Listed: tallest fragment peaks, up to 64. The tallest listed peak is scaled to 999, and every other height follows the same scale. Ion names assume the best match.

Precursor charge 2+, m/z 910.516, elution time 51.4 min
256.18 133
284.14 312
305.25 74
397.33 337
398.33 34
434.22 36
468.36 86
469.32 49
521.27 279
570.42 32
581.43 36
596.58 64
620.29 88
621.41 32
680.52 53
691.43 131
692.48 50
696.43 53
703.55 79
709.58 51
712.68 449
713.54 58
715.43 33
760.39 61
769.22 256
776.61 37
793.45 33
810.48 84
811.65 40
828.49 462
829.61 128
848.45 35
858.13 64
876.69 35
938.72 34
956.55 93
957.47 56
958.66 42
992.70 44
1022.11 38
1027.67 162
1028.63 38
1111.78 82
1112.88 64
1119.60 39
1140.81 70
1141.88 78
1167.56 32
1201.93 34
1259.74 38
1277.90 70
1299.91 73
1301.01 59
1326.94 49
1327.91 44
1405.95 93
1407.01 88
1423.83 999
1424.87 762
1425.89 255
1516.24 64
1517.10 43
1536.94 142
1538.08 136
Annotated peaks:
  305.25 y_3 +GTK
  434.22 y_4 +E
  521.27 y_5 +S
  620.29 y_6 +V
  691.43 y_7 +A
  828.49 y_8 +H
  956.55 y_9 +K
  1027.67 y_10 +A
  1140.81 y_11 +L
  1423.83 y_14 +PGE
  712.68 y_14++
  1536.94 y_15 +L
  769.22 y_15++
  284.14 b_2 +[Carbamidomethyl]-LL
  397.33 b_3 +L
  680.52 b_6 +PGE
  793.45 b_7 +L
  992.70 b_9 +AK
  1299.91 b_12 +HAV
  810.48 y_8-H2O
  938.72 y_9-H2O
  1111.78 b_10-H2O
  256.18 a_2
  398.33 b_3 isotope
  621.41 y_6 isotope
  692.48 y_7 isotope
  811.65 y_8-H2O isotope
  829.61 y_8 isotope
  957.47 y_9 isotope
  1028.63 y_10 isotope
  1112.88 b_10-H2O isotope
  1301.01 b_12 isotope
  1424.87 y_14 isotope
  1538.08 y_15 isotope
Putative peptide: [Carbamidomethyl]-LLLPGELAKHAVSEGTK
Reliability: 65%
Precursor neutral mass: 1819.017 Da

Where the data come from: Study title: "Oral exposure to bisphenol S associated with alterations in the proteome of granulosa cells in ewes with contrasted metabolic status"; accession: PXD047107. The sample comes from Ovis aries. Recorded for this sample: strain: Ile-de-France; material: granulosa cells from preovulatory follicles; fraction: gel band 4. Enzyme: trypsin. Instrument used: LTQ Orbitrap Velos. Fragment m/z values are accurate only to about 0.5.